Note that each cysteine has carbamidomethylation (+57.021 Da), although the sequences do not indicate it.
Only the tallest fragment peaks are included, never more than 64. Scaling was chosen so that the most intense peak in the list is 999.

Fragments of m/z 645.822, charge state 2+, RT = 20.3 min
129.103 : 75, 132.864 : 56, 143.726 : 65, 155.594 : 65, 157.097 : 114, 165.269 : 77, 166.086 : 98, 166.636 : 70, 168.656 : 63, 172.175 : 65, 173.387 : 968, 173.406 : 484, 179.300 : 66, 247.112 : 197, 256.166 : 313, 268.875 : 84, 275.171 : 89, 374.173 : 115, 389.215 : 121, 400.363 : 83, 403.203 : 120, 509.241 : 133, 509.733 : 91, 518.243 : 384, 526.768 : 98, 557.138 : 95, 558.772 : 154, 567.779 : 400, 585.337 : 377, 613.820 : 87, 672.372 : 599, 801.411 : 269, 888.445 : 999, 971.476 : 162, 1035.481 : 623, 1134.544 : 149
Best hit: GVVM[Oxidation]SESPVNQK
Certainty: 0.99
Modifications: oxidation on M4
Theoretical neutral mass: 1289.6286 Da
Intensity explained: 68%
Bonds covered: 8 of 11
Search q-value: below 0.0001
Protein match: non-specific serine/threonine protein kinase (spk1, A0A0D8FWM5)
Residues: 482-493
Precursor neutral mass: 1289.629 Da
Termini: one end was not made by the enzyme
Stretches of unproven order: G1-V2, P8-V9, Q11-K12
Annotated peaks: y2 = 275.171, y3 = 389.215, y5 = 585.337, y6 = 672.372, y7 = 801.411, y8 = 888.445, y9 = 1035.481, y9^2 = 518.243, y10 = 1134.544, y10^2 = 567.779, b2 = 157.097, b3 = 256.166, b4 = 403.203, y9-64 = 971.476, y9-18^2 = 509.241, y9-17^2 = 509.733, y10-18^2 = 558.772, a2 = 129.103, parent-64^2 = 613.820, internal VM[Oxidation] = 247.112

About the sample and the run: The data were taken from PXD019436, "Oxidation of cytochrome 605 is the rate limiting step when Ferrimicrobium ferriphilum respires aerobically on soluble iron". The sample under study is from Ferrimicrobium acidiphilum DSM 19497. The proteins underwent trypsin digestion. Run on Orbitrap Fusion, fragmented with HCD.